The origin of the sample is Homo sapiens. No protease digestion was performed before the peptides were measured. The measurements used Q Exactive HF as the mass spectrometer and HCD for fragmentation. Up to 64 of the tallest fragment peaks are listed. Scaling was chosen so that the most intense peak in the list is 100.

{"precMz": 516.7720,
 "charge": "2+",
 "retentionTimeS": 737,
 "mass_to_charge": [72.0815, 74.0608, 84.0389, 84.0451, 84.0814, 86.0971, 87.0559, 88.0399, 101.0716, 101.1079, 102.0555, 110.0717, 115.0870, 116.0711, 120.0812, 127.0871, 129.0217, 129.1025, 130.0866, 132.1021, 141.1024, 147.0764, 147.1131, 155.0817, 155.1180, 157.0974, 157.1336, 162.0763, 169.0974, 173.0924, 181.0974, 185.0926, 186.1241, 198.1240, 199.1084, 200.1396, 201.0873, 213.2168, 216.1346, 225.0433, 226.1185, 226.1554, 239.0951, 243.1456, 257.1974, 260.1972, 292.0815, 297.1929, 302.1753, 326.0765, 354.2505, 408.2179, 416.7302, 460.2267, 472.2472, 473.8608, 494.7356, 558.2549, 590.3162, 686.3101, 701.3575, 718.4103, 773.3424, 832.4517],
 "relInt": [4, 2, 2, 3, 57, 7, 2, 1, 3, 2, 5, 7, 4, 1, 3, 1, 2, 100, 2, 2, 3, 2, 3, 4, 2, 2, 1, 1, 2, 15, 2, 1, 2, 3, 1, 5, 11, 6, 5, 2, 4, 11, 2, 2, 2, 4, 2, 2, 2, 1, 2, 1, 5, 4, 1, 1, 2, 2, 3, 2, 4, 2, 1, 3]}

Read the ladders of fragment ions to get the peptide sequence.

A neutral mass of 1031.529 Da follows from the precursor at m/z 516.7720 with charge 2+.

y series, C-terminal residue first, counted from water plus a proton (19.018):
y1 132.1021: +113.0843 = L/I
y2 260.1972: +128.0951 = K
y ion 590.3162: +330.1190 = a gap, not read here
y ion 718.4103: +128.0941 = K
y ion 832.4517: +114.0414 = N
MH+ exceeds the last y ion by 200.09, corresponding to perhaps A + E (order unknown)

b ladder, read from the N-terminal end, beginning with a proton (1.007):
b2 201.0873: +200.0800 = perhaps A + E, or C + P (order unknown)
b ion 558.2549: +357.1676 = a gap, not read here
b ion 686.3101: +128.0552 = Q
b ion 773.3424: +87.0323 = S
Last b -> MH+ - H2O (whole peptide): 241.18 = perhaps K + L/I (order unknown)

Joining the ladders at b 558.2549 and y 590.3162: 115.03 = D

Together the steps give <gap 200.0800>NKDQSKL, with each open stretch written as its mass. Leu and Ile weigh the same, so both are written L.

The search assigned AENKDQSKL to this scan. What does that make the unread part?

200.0800: AE, 200.080 by calculation
The peptide's calculated mass is 1031.525 Da.

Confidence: 0.99
Assignments:
| m/z | ion |
|---|---|
| 84.0814 | immonium K-17 |
| 173.0924 | a2 |
| 201.0873 | b2 |
| 86.0971 | immonium L/I |
| 102.0555 | immonium E |
| 416.7302 | y7^2 |
| 260.1972 | y2 |
| 84.0451 | immonium E-18 |
| 832.4517 | y7 |
| 101.0716 | immonium Q |
| 590.3162 | y5 |
| 87.0559 | immonium N |
| 132.1021 | y1 |
| 718.4103 | y6 |
| 101.1079 | immonium K |
| 686.3101 | b6 |
| 558.2549 | b5 |
| 88.0399 | immonium D |
| 472.2472 | y8-18^2 |
| 773.3424 | b7 |
| 408.2179 | y7-17^2 |